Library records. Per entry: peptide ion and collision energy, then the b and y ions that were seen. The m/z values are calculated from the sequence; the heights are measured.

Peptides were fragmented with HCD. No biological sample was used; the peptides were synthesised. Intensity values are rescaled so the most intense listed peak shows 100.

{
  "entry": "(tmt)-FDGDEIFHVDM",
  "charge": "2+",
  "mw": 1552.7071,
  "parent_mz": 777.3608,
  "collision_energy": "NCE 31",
  "mz": [150.058, 265.085, 364.154, 377.239, 492.266, 501.213, 595.788, 645.322, 648.281, 664.314, 702.835, 761.365, 793.357, 890.408, 906.441, 1053.509, 1062.456, 1190.568],
  "rel": [1, 2, 1, 2, 9, 20, 100, 30, 7, 13, 50, 1, 28, 1, 43, 73, 2, 2],
  "ion": ["y1+", "y2+", "y3+", "b1+", "b2+", "y4+", "b8++", "b9++", "y5+", "b4+", "b10++", "y6+", "b5+", "y7+", "b6+", "b7+", "y9+", "b8+"]
}

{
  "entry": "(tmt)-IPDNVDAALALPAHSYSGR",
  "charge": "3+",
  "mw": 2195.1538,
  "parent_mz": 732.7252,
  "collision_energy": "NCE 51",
  "mz": [175.119, 232.140, 319.172, 343.254, 353.667, 440.307, 482.236, 555.334, 569.268, 669.377, 706.327, 768.445, 777.364, 874.417, 883.472, 954.509, 1025.547],
  "rel": [11, 4, 5, 100, 3, 1, 6, 38, 13, 57, 3, 3, 2, 7, 15, 5, 3],
  "ion": ["y1+", "y2+", "y3+", "b1+", "y6++", "b2+", "y4+", "b3+", "y5+", "b4+", "y6+", "b5+", "y7+", "y8+", "b6+", "b7+", "b8+"]
}

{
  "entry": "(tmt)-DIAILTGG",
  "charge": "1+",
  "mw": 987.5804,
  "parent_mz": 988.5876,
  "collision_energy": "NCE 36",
  "mz": [345.197, 458.281, 529.318, 642.402, 755.486, 856.534],
  "rel": [39, 38, 100, 45, 13, 2],
  "ion": ["b1+", "b2+", "b3+", "b4+", "b5+", "b6+"]
}

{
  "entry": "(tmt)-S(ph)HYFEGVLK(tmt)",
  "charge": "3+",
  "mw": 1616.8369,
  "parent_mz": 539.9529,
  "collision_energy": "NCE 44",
  "mz": [267.617, 349.149, 376.276, 397.169, 422.683, 487.205, 489.360, 515.715, 534.227, 588.428, 645.450, 697.291, 774.492, 921.561],
  "rel": [30, 12, 100, 15, 2, 2, 90, 2, 16, 9, 30, 9, 11, 4],
  "ion": ["b2++", "b3++", "y1+", "b1+", "b4++", "b5++", "y2+", "b6++", "b2+", "y3+", "y4+", "b3+", "y5+", "y6+"]
}

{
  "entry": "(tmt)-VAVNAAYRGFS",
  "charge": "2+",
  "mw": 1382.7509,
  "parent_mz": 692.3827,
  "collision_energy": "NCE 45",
  "mz": [106.050, 253.118, 310.140, 329.239, 400.276, 466.241, 499.344, 537.817, 613.387, 629.304, 684.424, 700.341, 755.461, 771.378, 885.421, 918.525, 984.490, 1055.527],
  "rel": [2, 6, 1, 100, 92, 9, 43, 3, 68, 4, 40, 5, 25, 8, 5, 5, 3, 8],
  "ion": ["y1+", "y2+", "y3+", "b1+", "b2+", "y4+", "b3+", "b8++", "b4+", "y5+", "b5+", "y6+", "b6+", "y7+", "y8+", "b7+", "y9+", "y10+"]
}

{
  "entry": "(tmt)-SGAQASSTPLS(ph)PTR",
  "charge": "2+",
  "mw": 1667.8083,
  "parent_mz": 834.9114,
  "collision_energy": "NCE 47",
  "mz": [175.119, 276.167, 317.202, 373.219, 374.224, 445.261, 573.319, 644.357, 731.389, 818.421, 919.468],
  "rel": [82, 8, 46, 69, 62, 68, 100, 49, 35, 23, 11],
  "ion": ["y1+", "y2+", "b1+", "y3+", "b2+", "b3+", "b4+", "b5+", "b6+", "b7+", "b8+"]
}

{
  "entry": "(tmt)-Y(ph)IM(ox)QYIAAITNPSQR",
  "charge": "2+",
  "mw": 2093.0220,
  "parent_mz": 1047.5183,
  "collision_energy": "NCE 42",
  "mz": [175.119, 303.178, 473.200, 487.262, 586.284, 601.305, 702.353, 733.319, 815.437, 861.378, 886.474, 957.511, 1024.441, 1070.595, 1233.659, 1361.717],
  "rel": [47, 9, 100, 39, 32, 17, 19, 7, 9, 7, 14, 27, 5, 15, 13, 9],
  "ion": ["y1+", "y2+", "b1+", "y4+", "b2+", "y5+", "y6+", "b3+", "y7+", "b4+", "y8+", "y9+", "b5+", "y10+", "y11+", "y12+"]
}

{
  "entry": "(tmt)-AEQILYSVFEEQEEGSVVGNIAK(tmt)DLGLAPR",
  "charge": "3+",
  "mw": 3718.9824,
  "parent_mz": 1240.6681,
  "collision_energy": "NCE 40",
  "mz": [175.119, 272.172, 301.207, 343.209, 430.250, 456.293, 513.314, 549.845, 558.308, 585.364, 626.398, 641.906, 671.393, 698.927, 727.438, 741.425, 776.972, 784.477, 826.506, 870.022, 898.533, 947.540, 963.055, 1027.576, 1034.572, 1098.683, 1133.640, 1169.720, 1280.709, 1396.847, 1409.751, 1453.869, 1538.794, 1552.937, 1652.006, 1739.038, 1796.059, 1925.102],
  "rel": [9, 17, 19, 10, 42, 4, 13, 2, 100, 3, 79, 2, 97, 2, 7, 12, 5, 86, 2, 1, 6, 38, 2, 2, 32, 7, 10, 12, 8, 5, 4, 16, 3, 9, 2, 1, 3, 1],
  "ion": ["y1+", "y2+", "b1+", "y3+", "b2+", "y4+", "y5+", "y8++", "b3+", "y9++", "y6+", "y10++", "b4+", "y11++", "y12++", "y7+", "y13++", "b5+", "y14++", "y15++", "y16++", "b6+", "y17++", "y18++", "b7+", "y8+", "b8+", "y9+", "b9+", "y11+", "b10+", "y12+", "b11+", "y13+", "y14+", "y15+", "y16+", "y17+"]
}

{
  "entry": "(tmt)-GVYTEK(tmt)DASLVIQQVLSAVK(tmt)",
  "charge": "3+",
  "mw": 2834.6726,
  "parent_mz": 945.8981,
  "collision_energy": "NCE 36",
  "mz": [287.192, 376.276, 386.260, 475.344, 546.381, 549.323, 568.839, 626.353, 633.413, 650.371, 661.871, 705.387, 746.497, 761.930, 779.414, 811.464, 845.566, 868.006, 932.035, 973.624, 996.064, 1045.599, 1101.683, 1102.141, 1136.672, 1145.657, 1181.175, 1214.767, 1225.717, 1230.709, 1251.698, 1313.835, 1322.736, 1409.768, 1426.919, 1522.852, 1584.989, 1621.920, 1735.004],
  "rel": [3, 37, 6, 20, 22, 4, 4, 38, 51, 2, 8, 36, 53, 62, 5, 100, 26, 47, 44, 19, 51, 24, 22, 10, 5, 4, 1, 16, 3, 3, 6, 5, 3, 4, 2, 3, 3, 6, 4],
  "ion": ["b1+", "y1+", "b2+", "y2+", "y3+", "b3+", "b6++", "b7++", "y4+", "b4+", "b8++", "b9++", "y5+", "b10++", "b5+", "b11++", "y6+", "b12++", "b13++", "y7+", "b14++", "b15++", "y8+", "b16++", "b6+", "b17++", "b18++", "y9+", "y18++", "b19++", "b7+", "y10+", "b8+", "b9+", "y11+", "b10+", "y13+", "b11+", "b12+"]
}

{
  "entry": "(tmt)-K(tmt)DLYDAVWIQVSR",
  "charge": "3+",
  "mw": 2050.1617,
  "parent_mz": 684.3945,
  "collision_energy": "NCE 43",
  "mz": [175.119, 262.151, 294.218, 351.731, 361.219, 408.273, 489.278, 489.805, 547.318, 582.837, 587.428, 602.362, 632.371, 702.455, 725.411, 788.441, 815.539, 887.510, 958.547, 1073.574, 1093.629, 1164.667, 1263.735, 1349.721],
  "rel": [28, 8, 5, 100, 7, 11, 11, 7, 85, 35, 3, 14, 22, 5, 4, 13, 1, 4, 12, 3, 5, 3, 2, 2],
  "ion": ["y1+", "y2+", "b1++", "b2++", "y3+", "b3++", "y4+", "b4++", "b5++", "b6++", "b1+", "y5+", "b7++", "b2+", "b8++", "y6+", "b3+", "y7+", "y8+", "y9+", "b5+", "b6+", "b7+", "y11+"]
}

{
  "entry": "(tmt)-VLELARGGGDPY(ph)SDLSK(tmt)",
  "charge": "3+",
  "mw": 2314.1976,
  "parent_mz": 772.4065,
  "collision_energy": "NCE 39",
  "mz": [329.239, 376.276, 442.323, 456.297, 463.308, 513.319, 541.830, 559.770, 571.365, 576.392, 599.343, 684.449, 691.419, 755.486, 778.451, 870.414, 1118.533, 1197.679],
  "rel": [9, 9, 4, 4, 9, 1, 2, 3, 8, 13, 100, 5, 3, 3, 4, 3, 11, 3],
  "ion": ["b1+", "y1+", "b2+", "b6++", "y2+", "b8++", "b9++", "y7++", "b3+", "y3+", "b10++", "b4+", "y4+", "b5+", "y5+", "b14++", "y7+", "b10+"]
}

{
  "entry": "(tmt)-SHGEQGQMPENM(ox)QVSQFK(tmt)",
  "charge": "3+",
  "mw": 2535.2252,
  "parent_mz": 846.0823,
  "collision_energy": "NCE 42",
  "mz": [227.634, 256.145, 317.202, 320.666, 376.276, 384.696, 413.206, 454.261, 477.236, 483.285, 511.283, 523.344, 542.756, 640.325, 651.403, 655.803, 738.435, 768.384, 825.405, 837.503, 953.464, 965.562, 1084.504],
  "rel": [14, 13, 34, 29, 84, 49, 62, 52, 52, 3, 28, 75, 11, 66, 28, 2, 100, 26, 41, 28, 75, 7, 25],
  "ion": ["b2++", "b3++", "b1+", "b4++", "y1+", "b5++", "b6++", "b2+", "b7++", "y6++", "b3+", "y2+", "b8++", "b4+", "y3+", "b10++", "y4+", "b5+", "b6+", "y5+", "b7+", "y6+", "b8+"]
}